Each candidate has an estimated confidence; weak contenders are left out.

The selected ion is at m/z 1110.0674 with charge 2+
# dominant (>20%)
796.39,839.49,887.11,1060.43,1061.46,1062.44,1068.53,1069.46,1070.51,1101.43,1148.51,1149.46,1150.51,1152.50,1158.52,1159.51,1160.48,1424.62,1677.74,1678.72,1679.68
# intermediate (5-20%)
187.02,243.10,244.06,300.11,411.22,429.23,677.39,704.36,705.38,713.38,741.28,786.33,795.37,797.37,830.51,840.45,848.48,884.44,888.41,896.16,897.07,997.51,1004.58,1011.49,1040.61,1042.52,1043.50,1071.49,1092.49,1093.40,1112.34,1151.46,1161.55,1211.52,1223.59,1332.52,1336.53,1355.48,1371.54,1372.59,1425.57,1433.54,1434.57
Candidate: not identified

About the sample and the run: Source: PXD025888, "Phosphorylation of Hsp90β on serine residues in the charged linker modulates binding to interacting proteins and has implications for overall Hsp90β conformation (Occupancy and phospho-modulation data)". The analysed material came from Homo sapiens. Spectrometer: Orbitrap Fusion. MS2 resolution: low (0.5 m/z tolerance).